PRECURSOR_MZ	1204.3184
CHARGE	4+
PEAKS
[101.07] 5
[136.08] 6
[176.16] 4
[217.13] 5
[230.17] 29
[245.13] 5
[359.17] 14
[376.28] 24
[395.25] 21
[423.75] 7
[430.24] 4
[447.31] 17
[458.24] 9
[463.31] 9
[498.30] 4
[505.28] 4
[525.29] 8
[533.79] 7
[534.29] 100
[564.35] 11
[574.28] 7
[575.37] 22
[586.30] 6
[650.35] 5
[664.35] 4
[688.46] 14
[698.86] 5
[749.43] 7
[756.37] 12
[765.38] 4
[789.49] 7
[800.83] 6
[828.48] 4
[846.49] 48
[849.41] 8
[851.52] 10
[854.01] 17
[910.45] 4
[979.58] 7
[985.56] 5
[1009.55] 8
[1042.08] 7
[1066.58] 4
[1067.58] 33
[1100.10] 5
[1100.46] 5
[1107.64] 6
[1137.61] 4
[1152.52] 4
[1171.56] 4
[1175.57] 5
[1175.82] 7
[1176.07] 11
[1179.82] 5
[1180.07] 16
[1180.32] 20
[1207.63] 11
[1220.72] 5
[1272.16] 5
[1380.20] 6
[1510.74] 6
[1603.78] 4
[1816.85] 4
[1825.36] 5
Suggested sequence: (tmt)-SK(tmt)DYDPYS(ph)DGETC(cam)SQESEDNFDK(tmt)ELQQYIQAK(tmt)
P(correct): 0.95
Other possibilities: -
PTMs: a TMT 6/10/11-plex tag on the N-terminus, a TMT 6/10/11-plex tag on K2, phosphorylation on S8, carbamidomethylation on C13, a TMT 6/10/11-plex tag on K23 and a TMT 6/10/11-plex tag on K32 | Elemental formula: C193[13C]16H318N45[15N]4O76PS | Monoisotopic mass: 4813.2401 Da | Bonds covered: 15 of 31 | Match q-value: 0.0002 | Taxon: Rattus norvegicus | Stretches of unproven order: S1-D3, Y4-D5, P6-Y7, S8-Q15, S17-D19, N20-D22, K23-E24
What each peak is:
  376.28 y1
  447.31 y2
  575.37 y3
  688.46 y4
  851.52 y5
  979.58 y6
  1107.64 y7
  1220.72 y8
  854.01 y10 2+
  1042.08 y13 2+
  1207.63 y16 2+
  1272.16 y17 2+
  789.49 b3
  395.25 b3 2+
  1067.58 b5
  534.29 b5 2+
  664.35 b7 2+
  1825.36 y27-H3PO4 2+
  525.29 b5-H2O 2+
  698.86 b8-H3PO4 2+
  756.37 b9-H3PO4 2+
  849.41 b11-H3PO4 2+
  1179.82 precursor-H3PO4 4+
  101.07 Imm-Q
  136.08 Imm-Y
  230.17 cleaved tag
  1180.07 precursor-H3PO4 4+ iso1
  1180.32 precursor-H3PO4 4+ iso2

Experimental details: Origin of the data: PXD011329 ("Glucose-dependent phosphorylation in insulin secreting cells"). The sample was prepared from Rattus norvegicus. RIPA lysis, TCEP reduction, iodoacetamide alkylation, methanol/chloroform precipitation, trypsin/LysC digestion, TMT10plex labelling and pooling, TiO2 phosphopeptide enrichment; nano RP-LC MS/MS on an LTQ Orbitrap Elite with C18 PepMap columns. Sample details: strain: INS-1E; material: cell lysate; medium: Krebs-Ringer bicarbonate HEPES buffer; extract: TiO2 phosphopeptide-enriched; multiplexed conditions: high glucose 16.7 mM and low glucose 2.5 mM at 5, 30 and 60 min. Protein cleavage by trypsin. The instrument in this experiment was LTQ Orbitrap Elite.